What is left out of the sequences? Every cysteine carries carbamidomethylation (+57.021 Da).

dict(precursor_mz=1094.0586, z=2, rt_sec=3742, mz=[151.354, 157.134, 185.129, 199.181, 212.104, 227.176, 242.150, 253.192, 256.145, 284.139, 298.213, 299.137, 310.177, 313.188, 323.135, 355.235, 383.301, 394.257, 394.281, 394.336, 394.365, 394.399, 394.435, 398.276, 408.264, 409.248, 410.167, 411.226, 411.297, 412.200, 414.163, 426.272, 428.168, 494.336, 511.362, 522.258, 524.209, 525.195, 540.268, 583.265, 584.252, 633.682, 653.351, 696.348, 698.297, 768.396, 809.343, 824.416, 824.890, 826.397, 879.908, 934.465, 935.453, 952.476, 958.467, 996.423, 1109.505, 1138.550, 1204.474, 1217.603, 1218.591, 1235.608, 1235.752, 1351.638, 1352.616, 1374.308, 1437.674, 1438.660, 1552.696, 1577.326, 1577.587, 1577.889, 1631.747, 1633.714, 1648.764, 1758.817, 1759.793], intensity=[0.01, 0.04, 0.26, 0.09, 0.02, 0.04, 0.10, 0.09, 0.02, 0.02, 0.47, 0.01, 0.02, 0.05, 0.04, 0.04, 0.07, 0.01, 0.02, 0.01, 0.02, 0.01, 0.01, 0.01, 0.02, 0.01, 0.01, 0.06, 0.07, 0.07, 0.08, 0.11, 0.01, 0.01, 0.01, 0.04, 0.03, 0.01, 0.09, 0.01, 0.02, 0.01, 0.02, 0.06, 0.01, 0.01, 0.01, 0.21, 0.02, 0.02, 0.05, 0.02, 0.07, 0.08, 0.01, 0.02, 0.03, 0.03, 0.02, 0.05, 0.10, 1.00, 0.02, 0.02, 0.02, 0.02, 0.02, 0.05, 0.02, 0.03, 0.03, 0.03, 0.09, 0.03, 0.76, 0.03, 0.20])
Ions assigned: a2 (157.134) | b2 (185.129) | internal-LI-CO (199.181) | internal-PN (212.104) | internal-LI (227.176) | internal-IQ (242.150) | internal-PW-CO (256.145) | internal-PW (284.139) | b3 (298.213) | internal-PNS (299.137) | y2 (310.177) | internal-LIQ (355.235) | a4 (383.301) | y3 (411.226) | b4 (411.297) | internal-PWQ (412.200) | internal-PNSD (414.163) | internal-ALIQ (426.272) | y4-H2O (522.258) | y4 (540.268) | internal-PWQGN (583.265) | y5 (653.351) | internal-PWQGNI (696.348) | y7 (824.416) | y14++ (824.890) | y15-H2O++ (879.908) | y8-H2O (934.465) | y8-NH3 (935.453) | y8 (952.476) | y9 (1138.550) | y10-H2O (1217.603) | y10-NH3 (1218.591) | y10 (1235.608) | y12 (1437.674) | y14-NH3 (1631.747) | y14 (1648.764) | y15-H2O (1758.817) | y15-NH3 (1759.793)
Call: LALIQPNSDPWQGNIETYK
Certainty: very high
Lower-ranked matches: n/a
PTMs: none
Formula: C99H151N25O31
Theoretical neutral mass: 2186.1008 Da
Error: +0.9 ppm
Bonds covered: 13 of 18
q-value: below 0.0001
Protein: Apolipoprotein N-acyltransferase (lnt, A0A0B7GZY8)

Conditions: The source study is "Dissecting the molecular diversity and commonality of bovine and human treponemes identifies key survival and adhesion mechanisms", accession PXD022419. The digestion used trypsin. Acquisition was done on Q Exactive.